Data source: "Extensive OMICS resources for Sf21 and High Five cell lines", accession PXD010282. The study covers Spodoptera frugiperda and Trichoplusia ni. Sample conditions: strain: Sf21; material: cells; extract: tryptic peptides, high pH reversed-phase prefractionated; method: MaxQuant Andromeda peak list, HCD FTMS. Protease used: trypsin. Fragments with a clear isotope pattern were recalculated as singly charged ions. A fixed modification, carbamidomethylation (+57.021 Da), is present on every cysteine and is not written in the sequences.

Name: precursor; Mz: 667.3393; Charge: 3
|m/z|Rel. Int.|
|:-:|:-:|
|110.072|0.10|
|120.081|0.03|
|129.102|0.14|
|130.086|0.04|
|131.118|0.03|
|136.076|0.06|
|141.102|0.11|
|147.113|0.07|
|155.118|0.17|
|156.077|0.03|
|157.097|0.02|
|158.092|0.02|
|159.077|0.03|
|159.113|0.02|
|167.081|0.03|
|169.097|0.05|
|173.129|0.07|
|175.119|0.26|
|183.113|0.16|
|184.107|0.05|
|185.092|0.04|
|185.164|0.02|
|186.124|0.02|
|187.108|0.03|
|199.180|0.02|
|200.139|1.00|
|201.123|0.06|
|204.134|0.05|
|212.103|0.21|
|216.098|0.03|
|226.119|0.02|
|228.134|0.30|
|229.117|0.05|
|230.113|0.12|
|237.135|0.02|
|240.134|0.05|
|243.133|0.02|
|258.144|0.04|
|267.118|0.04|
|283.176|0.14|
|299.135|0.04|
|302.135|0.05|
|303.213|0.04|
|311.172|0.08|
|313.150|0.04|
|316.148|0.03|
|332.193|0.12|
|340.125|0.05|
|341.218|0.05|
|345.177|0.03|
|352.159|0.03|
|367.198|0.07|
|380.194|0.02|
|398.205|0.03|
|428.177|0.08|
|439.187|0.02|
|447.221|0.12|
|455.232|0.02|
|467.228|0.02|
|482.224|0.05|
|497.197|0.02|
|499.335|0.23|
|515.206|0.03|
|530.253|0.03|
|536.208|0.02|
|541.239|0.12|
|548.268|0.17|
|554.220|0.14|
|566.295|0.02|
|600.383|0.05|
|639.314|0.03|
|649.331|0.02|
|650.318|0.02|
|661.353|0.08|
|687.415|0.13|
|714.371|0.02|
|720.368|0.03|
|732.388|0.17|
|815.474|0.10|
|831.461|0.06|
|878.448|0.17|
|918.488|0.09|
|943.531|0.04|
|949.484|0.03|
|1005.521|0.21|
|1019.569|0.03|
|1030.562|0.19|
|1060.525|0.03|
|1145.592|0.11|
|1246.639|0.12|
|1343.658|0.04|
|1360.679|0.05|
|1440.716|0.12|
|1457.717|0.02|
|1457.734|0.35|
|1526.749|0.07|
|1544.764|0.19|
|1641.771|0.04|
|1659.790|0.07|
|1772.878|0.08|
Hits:
1) NIIDSPNTDSQQSTPVKR (99%)
Modifications: none | Chemical formula: C82H138N26O32 | Monoisotopic mass: 1998.9970 Da | Error: -0.5 ppm | Intensity explained: 53% | Backbone bonds with an ion: 15 of 17 | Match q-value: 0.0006 | Observed mass: 1998.996 Da
Fragment ions: 200.139 a2 | 1457.734 y13 | 228.134 b2 | 175.119 y1 | 499.335 y4 | 212.103 int(PN) | 1030.562 y9 | 1544.764 y14 | 687.415 y6 | 1246.639 y11 | 1440.716 y13-NH3 | 1145.592 y10 | 815.474 y7 | 428.177 int(PNTD) | 1772.878 y16 | 1526.749 y14-H2O | 1659.790 y15 | 201.123 int(ID-CO) | 229.117 int(ID) | 184.107 int(PN-CO) | 1360.679 y12 | 600.383 y5 | 341.218 b3 | 1641.771 y15-H2O | 185.092 int(SP) | 943.531 y8 | 299.135 int(SPN) | 303.213 y2 | 1343.658 y12-NH3 | 313.150 int(PNT) | 515.206 int(PNTDS) | 216.098 int(NT) | 316.148 int(IDS) | 720.368 y13-H2O++ | 167.081 int(SP-H2O) | 157.097 int(SP-CO) | 158.092 y1-NH3